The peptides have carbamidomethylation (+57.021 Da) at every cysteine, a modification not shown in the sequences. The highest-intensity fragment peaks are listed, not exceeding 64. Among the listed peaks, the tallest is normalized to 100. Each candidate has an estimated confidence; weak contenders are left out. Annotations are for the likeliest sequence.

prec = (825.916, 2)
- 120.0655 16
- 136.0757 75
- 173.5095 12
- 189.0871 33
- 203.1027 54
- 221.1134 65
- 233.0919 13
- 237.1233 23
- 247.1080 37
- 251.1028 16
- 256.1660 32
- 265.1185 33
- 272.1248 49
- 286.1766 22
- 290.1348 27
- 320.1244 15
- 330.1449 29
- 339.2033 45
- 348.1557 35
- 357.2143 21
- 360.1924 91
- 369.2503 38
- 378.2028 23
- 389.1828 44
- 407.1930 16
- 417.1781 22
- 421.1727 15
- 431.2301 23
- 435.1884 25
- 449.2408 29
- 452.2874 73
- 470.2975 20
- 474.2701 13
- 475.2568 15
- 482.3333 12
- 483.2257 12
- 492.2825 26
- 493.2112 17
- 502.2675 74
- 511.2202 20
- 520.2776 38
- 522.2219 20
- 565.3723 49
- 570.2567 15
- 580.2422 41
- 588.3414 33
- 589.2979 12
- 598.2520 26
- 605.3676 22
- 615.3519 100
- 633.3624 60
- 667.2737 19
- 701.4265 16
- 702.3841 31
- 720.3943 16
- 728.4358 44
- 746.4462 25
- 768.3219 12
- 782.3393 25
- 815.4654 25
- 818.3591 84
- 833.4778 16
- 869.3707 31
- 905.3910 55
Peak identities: 120.07 (y1 +T) | 221.11 (y2 +T) | 818.36 (y7) | 905.39 (y8 +S) | 265.12 (b2 +YT) | 378.20 (b3 +I) | 449.24 (b4 +A) | 520.28 (b5 +A) | 633.36 (b6 +L) | 746.45 (b7 +L) | 833.48 (b8 +S) | 203.10 (y2-H2O) | 290.13 (y3-H2O) | 247.11 (b2-H2O) | 360.19 (b3-H2O) | 431.23 (b4-H2O) | 502.27 (b5-H2O) | 615.35 (b6-H2O) | 728.44 (b7-H2O) | 815.47 (b8-H2O) | 237.12 (a2) | 492.28 (a5) | 605.37 (a6) | 189.09 (internal ST) | 233.09 (internal YS-H2O) | 251.10 (internal YS) | 256.17 (internal IAA) | 286.18 (internal TIA) | 330.14 (internal SPY-H2O) | 348.16 (internal SPY) | 357.21 (internal TIAA) | 369.25 (internal IAAL) | 435.19 (internal SPYS) | 511.22 (internal PYSY) | 598.25 (internal PYSYS) | 136.08 (imm(Y))
Hits:
1) YTIAALLSPYSYSTT, firm
PTMs: none
Theoretical neutral mass: 1649.8189 Da
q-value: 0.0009
Peptide ends: one end was not made by the enzyme

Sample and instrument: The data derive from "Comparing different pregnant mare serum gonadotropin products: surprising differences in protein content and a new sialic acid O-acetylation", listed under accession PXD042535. The origin of the sample is Equus caballus. 50 µg of each product digested by modified FASP (3K MWCO filter, DTT reduction, iodoacetamide alkylation) with trypsin or GluC for 16 h, C18 ZipTip desalting; LC-MS/MS on Q Exactive. Sample details: material: pregnant mare serum gonadotropin product; product: company C. Protease for the digest: trypsin. The instrument in this experiment was Q Exactive.